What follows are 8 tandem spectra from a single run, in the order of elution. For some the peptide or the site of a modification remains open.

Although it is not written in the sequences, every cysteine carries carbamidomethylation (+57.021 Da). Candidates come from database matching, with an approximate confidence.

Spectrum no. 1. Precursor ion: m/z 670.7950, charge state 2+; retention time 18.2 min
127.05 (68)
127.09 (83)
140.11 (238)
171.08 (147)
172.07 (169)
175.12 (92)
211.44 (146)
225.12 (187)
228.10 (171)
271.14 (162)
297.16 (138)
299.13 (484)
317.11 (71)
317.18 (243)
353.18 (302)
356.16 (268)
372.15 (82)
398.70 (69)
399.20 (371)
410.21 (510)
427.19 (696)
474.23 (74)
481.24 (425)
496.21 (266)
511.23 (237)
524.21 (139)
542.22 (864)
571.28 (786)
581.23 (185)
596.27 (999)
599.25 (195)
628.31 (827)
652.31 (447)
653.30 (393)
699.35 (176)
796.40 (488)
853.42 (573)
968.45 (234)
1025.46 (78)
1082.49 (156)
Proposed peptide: GNSGGDGPAGPP[+15.9949]GER
Conf.: fair, 70%
Peak identities: 172.07 b2, 175.12 y1, 317.11 internal-SGGD, 398.70 y8++, 474.23 y4, 571.28 y5, 628.31 y6, 699.35 y7, 796.40 y8, 853.42 y9, 968.45 y10, 1025.46 y11, 1082.49 y12

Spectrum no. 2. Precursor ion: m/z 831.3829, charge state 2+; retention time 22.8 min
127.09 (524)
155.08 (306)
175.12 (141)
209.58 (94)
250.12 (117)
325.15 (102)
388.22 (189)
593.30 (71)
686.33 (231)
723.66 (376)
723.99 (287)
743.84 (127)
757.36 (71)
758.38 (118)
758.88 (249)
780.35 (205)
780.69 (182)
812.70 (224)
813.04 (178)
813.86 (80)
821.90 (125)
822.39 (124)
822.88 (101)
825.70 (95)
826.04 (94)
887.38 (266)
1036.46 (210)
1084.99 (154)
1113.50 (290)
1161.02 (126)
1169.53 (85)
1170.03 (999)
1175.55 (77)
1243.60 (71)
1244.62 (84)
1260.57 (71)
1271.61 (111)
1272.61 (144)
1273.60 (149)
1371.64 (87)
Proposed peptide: GERGSP[+15.9949]GGP[+15.9949]GTAGFP[+15.9949]GGR
Conf.: speculative, 35%
Peak identities: 175.12 y1, 822.39 precursor-H2O++, 822.88 precursor-NH3++, 1113.50 b13, 1175.55 y13, 1260.57 b14

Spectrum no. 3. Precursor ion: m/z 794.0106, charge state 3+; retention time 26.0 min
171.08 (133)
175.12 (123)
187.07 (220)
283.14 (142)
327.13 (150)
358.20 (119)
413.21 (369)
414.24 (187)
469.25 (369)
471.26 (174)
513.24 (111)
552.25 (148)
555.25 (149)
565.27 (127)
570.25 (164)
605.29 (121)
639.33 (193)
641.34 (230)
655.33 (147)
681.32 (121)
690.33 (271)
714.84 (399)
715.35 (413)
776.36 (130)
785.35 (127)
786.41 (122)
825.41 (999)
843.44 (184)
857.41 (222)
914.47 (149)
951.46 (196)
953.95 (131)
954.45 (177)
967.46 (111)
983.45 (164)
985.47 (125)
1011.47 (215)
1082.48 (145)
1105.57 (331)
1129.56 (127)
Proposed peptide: GDDGEPGQTGSP[+15.9949]GPTGEP[+15.9949]GPSGPP[+15.9949]GK
Conf.: speculative, 30%
Peak identities: 283.14 internal-PGQ, 413.21 y9++, 414.24 y4, 471.26 y5, 605.29 y13++, 655.33 y7, 681.32 y15-H2O++, 690.33 y15++, 825.41 y9, 953.95 y21++, 954.45 y10, 1011.47 y11

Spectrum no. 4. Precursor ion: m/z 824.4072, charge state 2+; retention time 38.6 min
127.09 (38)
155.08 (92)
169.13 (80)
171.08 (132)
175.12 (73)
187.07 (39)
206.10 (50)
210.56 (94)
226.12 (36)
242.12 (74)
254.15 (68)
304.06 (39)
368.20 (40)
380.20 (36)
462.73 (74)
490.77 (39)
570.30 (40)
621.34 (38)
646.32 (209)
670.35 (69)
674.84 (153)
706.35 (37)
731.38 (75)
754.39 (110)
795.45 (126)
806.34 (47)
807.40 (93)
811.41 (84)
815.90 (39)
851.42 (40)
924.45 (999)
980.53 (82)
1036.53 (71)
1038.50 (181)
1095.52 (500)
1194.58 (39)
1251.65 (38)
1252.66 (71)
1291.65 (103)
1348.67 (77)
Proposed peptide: GELGPVGNP[+15.9949]GP[+15.9949]AGP[+15.9949]AGPR
Conf.: speculative, 35%
Other candidates: GELGPVGNP[+15.9949]GP[+15.9949]AGPAGP[+15.9949]R (speculative, 35%)
Too few site-determining ions to place the modification firmly.
Peak identities, assuming the first: 127.09 internal-GP-CO, 155.08 internal-GP, 171.08 internal-P[+15.9949]G, 175.12 y1, 187.07 b2, 226.12 internal-AGP, 242.12 internal-GP[+15.9949]A, 254.15 internal-GPV, 368.20 internal-PVGN, 462.73 y10++, 570.30 y6, 646.32 y14++, 674.84 y15++, 706.35 b8-H2O, 731.38 y16++, 754.39 y8, 811.41 y9, 815.90 precursor-NH3++, 924.45 y10, 1038.50 y11, 1095.52 y12, 1194.58 y13, 1291.65 y14, 1348.67 y15

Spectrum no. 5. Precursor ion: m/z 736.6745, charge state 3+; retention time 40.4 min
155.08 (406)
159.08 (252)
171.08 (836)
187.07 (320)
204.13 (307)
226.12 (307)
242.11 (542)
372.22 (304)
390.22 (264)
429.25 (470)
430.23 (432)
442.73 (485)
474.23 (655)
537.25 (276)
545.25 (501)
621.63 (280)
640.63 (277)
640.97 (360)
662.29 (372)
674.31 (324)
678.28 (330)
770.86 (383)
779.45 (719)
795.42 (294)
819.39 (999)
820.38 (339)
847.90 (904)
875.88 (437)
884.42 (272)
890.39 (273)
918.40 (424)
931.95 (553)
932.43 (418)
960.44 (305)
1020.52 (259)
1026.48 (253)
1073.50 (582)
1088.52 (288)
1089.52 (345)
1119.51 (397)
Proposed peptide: GPAGPP[+15.9949]GP[+15.9949]P[+15.9949]GASGSP[+15.9949]GLQGMP[+15.9949]GER
Conf.: speculative, 10%
Other candidates: GPAGP[+15.9949]P[+15.9949]GPP[+15.9949]GASGSP[+15.9949]GLQGMP[+15.9949]GER (speculative, 10%); GP[+15.9949]AGPP[+15.9949]GPP[+15.9949]GASGSP[+15.9949]GLQGMP[+15.9949]GER (speculative, 10%)
Too few site-determining ions to place the modification firmly.
Peak identities, assuming the first: 155.08 b2, 226.12 b3, 474.23 y4, 537.25 y10++, 662.29 y6, 1073.50 y10

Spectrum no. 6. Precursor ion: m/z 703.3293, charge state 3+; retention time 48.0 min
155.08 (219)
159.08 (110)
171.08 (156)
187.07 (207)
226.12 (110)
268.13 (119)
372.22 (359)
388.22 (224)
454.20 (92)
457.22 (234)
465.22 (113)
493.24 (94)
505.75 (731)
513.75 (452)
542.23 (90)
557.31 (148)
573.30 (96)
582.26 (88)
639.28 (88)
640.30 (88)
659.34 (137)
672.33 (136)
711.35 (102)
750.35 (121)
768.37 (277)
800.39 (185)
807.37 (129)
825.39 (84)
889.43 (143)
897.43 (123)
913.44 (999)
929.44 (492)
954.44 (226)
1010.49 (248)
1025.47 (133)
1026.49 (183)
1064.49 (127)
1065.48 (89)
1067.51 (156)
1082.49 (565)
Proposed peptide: GEAGPP[+15.9949]GPAGFAGP[+15.9949]P[+15.9949]GADGQPGAK
Conf.: fair, 65%
Peak identities: 155.08 internal-GP, 159.08 a2, 171.08 internal-P[+15.9949]G, 187.07 b2, 226.12 internal-QP, 268.13 internal-GPP[+15.9949], 372.22 y4, 457.22 y10++, 493.24 internal-PP[+15.9949]GPAG, 513.75 y11++, 557.31 y6, 582.26 b7, 672.33 y7, 750.35 b9, 800.39 y9, 807.37 b10, 897.43 y20++, 913.44 y10, 954.44 b11, 1025.47 b12, 1026.49 y11, 1064.49 b13-H2O, 1082.49 b13

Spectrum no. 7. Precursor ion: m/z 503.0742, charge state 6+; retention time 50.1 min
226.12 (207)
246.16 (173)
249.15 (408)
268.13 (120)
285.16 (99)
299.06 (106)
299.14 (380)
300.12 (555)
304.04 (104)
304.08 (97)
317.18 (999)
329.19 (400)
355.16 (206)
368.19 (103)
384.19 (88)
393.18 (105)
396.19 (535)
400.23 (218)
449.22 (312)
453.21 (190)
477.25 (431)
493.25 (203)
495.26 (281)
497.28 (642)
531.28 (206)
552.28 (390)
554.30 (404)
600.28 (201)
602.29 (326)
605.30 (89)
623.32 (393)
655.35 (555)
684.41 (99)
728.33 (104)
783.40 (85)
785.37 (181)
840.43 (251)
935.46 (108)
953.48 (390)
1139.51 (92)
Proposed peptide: GPP[+15.9949]GAVGAP[+15.9949]GPQGFQGPAGEP[+15.9949]GEP[+15.9949]GQTGPAGPR
Conf.: speculative, 30%
Peak identities: 226.12 internal-PQ, 249.15 y5++, 268.13 b3, 285.16 internal-GAVG, 299.14 internal-P[+15.9949]GQ, 300.12 internal-GEP[+15.9949], 329.19 y3, 355.16 internal-PAGE, 368.19 a5, 384.19 internal-QTGP, 396.19 b5, 400.23 y4, 453.21 internal-P[+15.9949]GPQG, 477.25 y10++, 495.26 b6, 497.28 y5, 552.28 b7, 554.30 y6, 600.28 internal-P[+15.9949]GPQGF, 605.30 b8-H2O, 623.32 b8, 655.35 y7, 783.40 y8, 840.43 y9, 935.46 y10-H2O, 953.48 y10, 1139.51 y24++

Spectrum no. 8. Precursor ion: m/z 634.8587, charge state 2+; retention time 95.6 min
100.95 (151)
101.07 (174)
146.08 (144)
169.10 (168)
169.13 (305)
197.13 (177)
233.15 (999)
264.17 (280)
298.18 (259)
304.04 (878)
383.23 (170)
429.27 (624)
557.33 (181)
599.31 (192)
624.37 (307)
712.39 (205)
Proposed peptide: SEPATLLQPVTI
Conf.: good, 90%
Calculated mass: 1267.7024 Da
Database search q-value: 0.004
Source protein: Myosin-binding protein C, fast-type (Mybpc2, Q5XKE0)
Peak identities: 101.07 Imm-Q, 169.10 internal-PA, 169.13 internal-PV-CO, 197.13 internal-PV, 233.15 y2, 298.18 internal-PVT, 383.23 internal-PATL, 429.27 y4, 557.33 y5, 599.31 b6, 624.37 internal-PATLLQ, 712.39 b7

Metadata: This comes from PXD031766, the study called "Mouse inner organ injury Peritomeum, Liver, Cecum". organism=Mus musculus. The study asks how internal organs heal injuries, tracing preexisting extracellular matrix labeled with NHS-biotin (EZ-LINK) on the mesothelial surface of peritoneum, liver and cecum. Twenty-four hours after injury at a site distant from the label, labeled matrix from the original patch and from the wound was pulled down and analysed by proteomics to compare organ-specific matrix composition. Experimental condition: strain: C57BL/6J; genotype: wild type; material: peritoneum; site: original labeled patch; treatment: surface matrix labeling with NHS-biotin and distant injury; time: 24 hours post injury; extract: streptavidin pulldown of biotin-labeled matrix. Peptides were produced with trypsin as the protease. The instrument was Q Exactive HF, and the fragmentation method was HCD.